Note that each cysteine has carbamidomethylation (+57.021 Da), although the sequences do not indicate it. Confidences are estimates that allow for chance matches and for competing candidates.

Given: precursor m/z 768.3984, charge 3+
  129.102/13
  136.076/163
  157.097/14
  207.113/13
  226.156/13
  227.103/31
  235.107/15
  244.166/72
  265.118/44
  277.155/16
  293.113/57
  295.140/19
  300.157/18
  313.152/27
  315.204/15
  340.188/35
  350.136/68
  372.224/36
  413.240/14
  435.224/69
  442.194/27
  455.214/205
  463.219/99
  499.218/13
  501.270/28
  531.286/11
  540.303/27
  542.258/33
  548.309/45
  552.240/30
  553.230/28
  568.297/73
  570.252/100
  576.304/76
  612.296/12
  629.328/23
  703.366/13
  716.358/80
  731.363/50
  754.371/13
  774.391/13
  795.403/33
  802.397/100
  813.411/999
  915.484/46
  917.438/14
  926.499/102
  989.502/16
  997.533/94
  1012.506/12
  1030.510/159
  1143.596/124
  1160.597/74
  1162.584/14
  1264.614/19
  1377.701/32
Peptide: YEGIIPELDIYAIPSQEGAPK (prob. 99%)
Elemental formula: C106H163N23O34
Calculated monoisotopic mass: 2302.1733 Da
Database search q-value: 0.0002
Protein match: Phosphatidylinositol 5-phosphate 4-kinase type-2 alpha isoform X1 (LOC113493839, A0A7E5VHE1)
Position in protein: 395-415
Precursor neutral mass: 2302.173 Da
Residues the ladder does not order: Y1-E2, P6-E7, P20-K21
Fragment ions:
244.17  y2
315.20  y3
372.22  y4
501.27  y5
629.33  y6
716.36  y7
813.41  y8
926.50  y9
997.53  y10
1160.60  y11
293.11  b2
350.14  b3
463.22  b4
576.30  b5
802.40  b7
915.48  b8
1030.51  b9
1143.60  b10
1377.70  b12
129.10  y1-H2O
226.16  y2-H2O
612.30  y6-NH3
795.40  y8-H2O
1012.51  b9-H2O
265.12  a2
435.22  a4
548.31  a5
207.11  int(YA-CO)
227.10  int(PE)
235.11  int(YA)
277.16  int(IY)
295.14  int(PSQ-H2O)
300.16  int(EGI)
313.15  int(PSQ)
340.19  int(IPE)
413.24  int(EGII)
442.19  int(PSQE)
455.21  int(PELD)
499.22  int(PSQEG)
568.30  int(PELDI)
570.25  int(PSQEGA)
731.36  int(PELDIY)
136.08  imm Y

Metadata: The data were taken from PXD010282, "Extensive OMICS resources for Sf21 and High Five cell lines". Organisms in this study: Spodoptera frugiperda and Trichoplusia ni. Experimental condition: strain: High Five; material: cells; extract: tryptic peptides, high pH reversed-phase prefractionated; method: MaxQuant Andromeda peak list, HCD FTMS. Digestion of the proteins employed trypsin. Peaks come from MaxQuant's processed lists, in which most multiply charged fragments are given as 1+.